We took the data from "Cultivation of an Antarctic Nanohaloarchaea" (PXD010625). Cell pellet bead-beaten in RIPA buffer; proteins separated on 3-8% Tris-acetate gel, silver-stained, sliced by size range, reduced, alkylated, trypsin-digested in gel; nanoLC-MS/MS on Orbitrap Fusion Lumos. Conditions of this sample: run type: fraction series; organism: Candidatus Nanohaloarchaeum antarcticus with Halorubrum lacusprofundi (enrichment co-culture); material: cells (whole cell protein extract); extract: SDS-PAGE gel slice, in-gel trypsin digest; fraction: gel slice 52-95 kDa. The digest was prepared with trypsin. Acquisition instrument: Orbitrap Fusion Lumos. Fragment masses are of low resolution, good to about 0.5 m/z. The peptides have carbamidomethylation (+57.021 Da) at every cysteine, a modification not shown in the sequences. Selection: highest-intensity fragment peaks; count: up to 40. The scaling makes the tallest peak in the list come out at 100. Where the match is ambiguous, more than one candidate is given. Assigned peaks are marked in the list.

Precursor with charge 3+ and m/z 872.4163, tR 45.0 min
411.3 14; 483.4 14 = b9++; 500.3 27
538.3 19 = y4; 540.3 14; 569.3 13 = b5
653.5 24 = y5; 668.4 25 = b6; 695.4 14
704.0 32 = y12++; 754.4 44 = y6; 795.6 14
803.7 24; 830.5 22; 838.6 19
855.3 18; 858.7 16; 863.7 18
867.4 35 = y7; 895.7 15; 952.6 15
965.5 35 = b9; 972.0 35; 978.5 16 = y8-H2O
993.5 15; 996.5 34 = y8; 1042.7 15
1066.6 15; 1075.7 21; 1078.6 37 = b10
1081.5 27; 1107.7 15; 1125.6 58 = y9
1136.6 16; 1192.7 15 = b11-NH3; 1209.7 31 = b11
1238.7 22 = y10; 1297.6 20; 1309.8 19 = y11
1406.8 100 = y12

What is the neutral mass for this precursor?
2614.227 Da, which is the difference m/z − 1.00728 multiplied by 3.

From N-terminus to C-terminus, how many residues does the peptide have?
23 residues.

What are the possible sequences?
YGGQYVPEALMPAIEELTDAYER (prob. 99%)

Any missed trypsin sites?
No.

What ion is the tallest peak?
For m/z 1406.8, the assignment is y12: the last 12 residues (PAIEELTDAYER), charge 1+.

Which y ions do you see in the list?
y4, y5, y6, y7, y8, y9, y10, y11 and y12.